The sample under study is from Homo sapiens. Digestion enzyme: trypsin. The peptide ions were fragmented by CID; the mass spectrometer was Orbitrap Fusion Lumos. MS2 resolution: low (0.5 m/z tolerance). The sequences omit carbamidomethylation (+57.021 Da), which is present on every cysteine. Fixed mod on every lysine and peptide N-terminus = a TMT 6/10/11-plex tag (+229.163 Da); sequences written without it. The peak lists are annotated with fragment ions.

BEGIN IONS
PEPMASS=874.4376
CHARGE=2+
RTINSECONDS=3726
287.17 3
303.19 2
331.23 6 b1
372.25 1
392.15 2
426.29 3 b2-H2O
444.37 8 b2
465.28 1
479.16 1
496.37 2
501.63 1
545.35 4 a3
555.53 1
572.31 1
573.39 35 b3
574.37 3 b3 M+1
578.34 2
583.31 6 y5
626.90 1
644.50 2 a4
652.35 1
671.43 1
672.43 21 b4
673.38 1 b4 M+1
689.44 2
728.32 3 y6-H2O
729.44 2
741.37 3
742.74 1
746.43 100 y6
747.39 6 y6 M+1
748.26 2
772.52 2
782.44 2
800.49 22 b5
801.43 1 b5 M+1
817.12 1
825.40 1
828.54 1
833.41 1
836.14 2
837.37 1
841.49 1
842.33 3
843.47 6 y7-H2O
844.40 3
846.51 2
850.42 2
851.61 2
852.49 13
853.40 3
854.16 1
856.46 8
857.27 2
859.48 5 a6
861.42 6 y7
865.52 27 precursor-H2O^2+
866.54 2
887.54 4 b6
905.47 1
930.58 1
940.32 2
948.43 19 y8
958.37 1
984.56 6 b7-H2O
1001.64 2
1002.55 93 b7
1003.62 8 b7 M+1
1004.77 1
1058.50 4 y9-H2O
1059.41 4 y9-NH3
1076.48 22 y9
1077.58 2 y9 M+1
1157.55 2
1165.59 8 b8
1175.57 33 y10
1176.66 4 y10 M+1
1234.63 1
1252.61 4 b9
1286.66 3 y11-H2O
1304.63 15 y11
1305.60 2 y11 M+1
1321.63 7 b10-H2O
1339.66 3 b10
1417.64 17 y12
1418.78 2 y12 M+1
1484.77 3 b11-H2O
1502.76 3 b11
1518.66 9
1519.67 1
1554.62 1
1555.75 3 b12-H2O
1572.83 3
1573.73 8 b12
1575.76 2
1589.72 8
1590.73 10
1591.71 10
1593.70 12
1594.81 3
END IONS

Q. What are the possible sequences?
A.
1. TLEVQSDYSSYAR | confident

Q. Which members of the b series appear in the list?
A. b1, b2, b3, b4, b5, b6, b7, b8, b9, b10, b11 and b12.

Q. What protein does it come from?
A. Telomerase reverse transcriptase (TERT, O14746), residues 939 to 951.

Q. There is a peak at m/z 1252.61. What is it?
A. The identity of the m/z 1252.61 peak is b9: the first 9 residues (TLEVQSDYS), charge 1+.

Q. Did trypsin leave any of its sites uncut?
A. Missed cleavages: none.